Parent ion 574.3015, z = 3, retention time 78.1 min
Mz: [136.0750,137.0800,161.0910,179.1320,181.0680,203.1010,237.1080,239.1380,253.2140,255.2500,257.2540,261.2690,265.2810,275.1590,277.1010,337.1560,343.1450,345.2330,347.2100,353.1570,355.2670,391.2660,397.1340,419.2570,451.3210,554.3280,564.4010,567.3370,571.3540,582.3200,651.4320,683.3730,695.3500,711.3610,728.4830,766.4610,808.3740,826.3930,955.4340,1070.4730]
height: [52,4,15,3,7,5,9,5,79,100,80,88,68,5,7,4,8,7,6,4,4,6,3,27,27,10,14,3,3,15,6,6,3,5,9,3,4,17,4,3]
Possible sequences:
  [TMTpro]-NYEDEDSLK[TMTpro] (near certain, 99%)
Precursor error: +0.8 ppm; Matched intensity: 28%; Backbone bonds with an ion: 8 of 8; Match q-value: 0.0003; From protein: DNA topoisomerase 2-alpha (TOP2A, P41515)
Ion assignments: 136.0750 [immonium Y] | 137.0800 [immonium Y iso1] | 391.2660 [a1] | 419.2570 [b1] | 451.3210 [y1] | 554.3280 [a2] | 564.4010 [y2] | 582.3200 [b2] | 651.4320 [y3] | 683.3730 [a3] | 711.3610 [b3] | 766.4610 [y4] | 808.3740 [b4-H2O] | 826.3930 [b4] | 955.4340 [b5] | 1070.4730 [b6]

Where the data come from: The sample analysed here came from Cricetulus griseus. Proteins were digested with trypsin. The instrument used was timsTOF Pro.